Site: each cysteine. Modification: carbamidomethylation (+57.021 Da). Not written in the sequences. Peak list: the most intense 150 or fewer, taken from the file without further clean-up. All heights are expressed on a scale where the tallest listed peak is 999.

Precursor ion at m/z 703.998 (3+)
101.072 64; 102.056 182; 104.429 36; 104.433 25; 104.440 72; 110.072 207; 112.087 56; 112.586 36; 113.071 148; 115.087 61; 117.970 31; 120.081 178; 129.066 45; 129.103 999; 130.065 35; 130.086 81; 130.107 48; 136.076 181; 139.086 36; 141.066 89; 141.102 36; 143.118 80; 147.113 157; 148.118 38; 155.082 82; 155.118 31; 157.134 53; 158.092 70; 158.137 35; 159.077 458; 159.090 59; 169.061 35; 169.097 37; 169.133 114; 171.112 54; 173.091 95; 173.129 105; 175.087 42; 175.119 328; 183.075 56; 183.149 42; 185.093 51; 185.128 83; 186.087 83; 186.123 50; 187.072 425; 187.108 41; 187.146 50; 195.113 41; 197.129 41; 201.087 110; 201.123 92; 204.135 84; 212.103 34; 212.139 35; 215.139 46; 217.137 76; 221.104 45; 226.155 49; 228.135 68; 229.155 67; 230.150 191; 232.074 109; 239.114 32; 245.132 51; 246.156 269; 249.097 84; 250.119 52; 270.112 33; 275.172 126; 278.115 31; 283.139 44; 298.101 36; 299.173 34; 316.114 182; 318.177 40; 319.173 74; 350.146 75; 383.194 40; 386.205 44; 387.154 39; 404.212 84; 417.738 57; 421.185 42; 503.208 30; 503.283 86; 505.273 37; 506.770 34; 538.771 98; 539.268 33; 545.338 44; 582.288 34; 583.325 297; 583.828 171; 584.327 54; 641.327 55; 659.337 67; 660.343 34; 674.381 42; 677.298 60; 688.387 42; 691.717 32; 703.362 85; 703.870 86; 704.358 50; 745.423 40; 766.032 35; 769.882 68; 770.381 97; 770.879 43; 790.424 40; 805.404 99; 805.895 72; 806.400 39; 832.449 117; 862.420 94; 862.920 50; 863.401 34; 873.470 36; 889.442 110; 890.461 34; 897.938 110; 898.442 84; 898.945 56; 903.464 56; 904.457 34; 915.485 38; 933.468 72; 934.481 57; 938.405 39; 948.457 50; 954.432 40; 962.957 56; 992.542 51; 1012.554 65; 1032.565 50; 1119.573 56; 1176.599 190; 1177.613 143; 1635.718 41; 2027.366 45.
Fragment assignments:
159.077,a2
187.072,b2
175.119,y1
583.325,y10²⁺
246.156,y2
110.072,H immonium
316.114,b3
102.056,E immonium
583.828,y10²⁺ 13C
897.938,y16²⁺
805.404,y14²⁺
770.381,y13²⁺ 13C
862.420,y15²⁺
898.442,y16²⁺ 13C
158.092,y1-NH3
769.882,y13²⁺
898.945,y16²⁺ 13C2
112.087,R-NH3 immonium
584.327,y10²⁺ 13C2
862.920,y15²⁺ 13C
770.879,y13²⁺ 13C2
387.154,b4
298.101,b3-H2O
169.061,b2-H2O
What it could be:
  DAEANAEEDHRLAELAQ(deam)AR (85%)
Modifications: deamidation on Q17 | Molecular formula: C85H136N28O35 | Calculated mass: 2108.9723 Da | Explained intensity: 30% | Bonds covered: 8 of 18 | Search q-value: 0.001 | Residues whose order the peaks leave open: D1-A2, E7-D9, H10-Q17

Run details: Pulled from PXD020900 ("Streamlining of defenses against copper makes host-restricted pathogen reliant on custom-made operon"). Species: Bordetella bronchiseptica. Sample conditions: material: cells; medium: Stainer-Scholte medium. Proteins were cut into peptides with trypsin. The spectra were recorded on Q Exactive.